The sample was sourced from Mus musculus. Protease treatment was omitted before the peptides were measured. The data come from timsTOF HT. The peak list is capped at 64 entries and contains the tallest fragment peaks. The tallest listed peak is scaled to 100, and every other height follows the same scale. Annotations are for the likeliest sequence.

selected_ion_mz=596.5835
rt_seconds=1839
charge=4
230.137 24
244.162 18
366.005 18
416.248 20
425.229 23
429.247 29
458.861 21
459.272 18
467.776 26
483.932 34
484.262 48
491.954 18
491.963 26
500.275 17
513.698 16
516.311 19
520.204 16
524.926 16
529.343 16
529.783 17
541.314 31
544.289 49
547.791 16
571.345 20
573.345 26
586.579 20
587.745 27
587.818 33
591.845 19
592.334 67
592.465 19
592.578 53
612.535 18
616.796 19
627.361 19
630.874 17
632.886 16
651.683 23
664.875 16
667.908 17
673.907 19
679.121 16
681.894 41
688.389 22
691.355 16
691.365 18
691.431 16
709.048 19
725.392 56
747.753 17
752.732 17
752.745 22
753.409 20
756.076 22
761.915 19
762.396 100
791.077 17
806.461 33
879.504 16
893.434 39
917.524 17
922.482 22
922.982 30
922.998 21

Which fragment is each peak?
y2 +PK 244.162; y4 +WN 544.289; y5 +F 691.355; y6 +A 762.396; y7 +M 893.434; y12^2+ 725.392; y12^3+ 483.932; b4 459.272; b4^2+ 230.137; b7 +FLS 806.461; b8^2+ +K 467.776; b9^2+ +P 516.311; b12^2+ +IFA 681.894; b14^3+ +KM 541.314; b8-NH3 917.524; precursor-NH3^4+ 592.334; internal PIFA 429.247; internal PIFAKM 688.389; y12^3+ 13C 484.262

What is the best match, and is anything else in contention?
1. KSSRFLSKPIFAKMAFWNPK	near certain

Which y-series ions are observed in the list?
y2, y4, y5, y6, y7 and y12.